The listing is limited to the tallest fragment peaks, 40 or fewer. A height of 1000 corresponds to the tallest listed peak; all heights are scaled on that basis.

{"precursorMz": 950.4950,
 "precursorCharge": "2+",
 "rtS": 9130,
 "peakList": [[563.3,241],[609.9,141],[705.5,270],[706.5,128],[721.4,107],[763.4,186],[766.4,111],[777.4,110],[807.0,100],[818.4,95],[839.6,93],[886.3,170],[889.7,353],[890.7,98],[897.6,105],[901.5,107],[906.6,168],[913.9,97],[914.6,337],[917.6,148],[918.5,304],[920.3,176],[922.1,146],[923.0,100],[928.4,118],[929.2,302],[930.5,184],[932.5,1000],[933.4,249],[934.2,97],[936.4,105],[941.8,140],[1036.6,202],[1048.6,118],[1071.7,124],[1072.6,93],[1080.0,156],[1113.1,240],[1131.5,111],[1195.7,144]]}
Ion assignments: 705.5 = y4, 818.4 = y5, 889.7 = y6, 1036.6 = y7, 807.0 = y12++, 1195.7 = b11, 941.8 = precursor-H2O++, 706.5 = y4 isotope, 890.7 = y6 isotope
Shortlist: {"TGEGFLC[+57.0215]VFAINNTK[+229.1629]": 0.80}

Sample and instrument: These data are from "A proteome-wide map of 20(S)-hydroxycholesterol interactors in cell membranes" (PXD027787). The specimen is from Mus musculus. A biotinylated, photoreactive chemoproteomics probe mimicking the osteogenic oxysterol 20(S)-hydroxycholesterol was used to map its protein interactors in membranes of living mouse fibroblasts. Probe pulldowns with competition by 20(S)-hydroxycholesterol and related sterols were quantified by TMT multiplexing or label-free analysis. The peptides come from proteins digested with trypsin. Fragmentation was carried out by CID. Expect fragment mass errors of up to 0.5 m/z.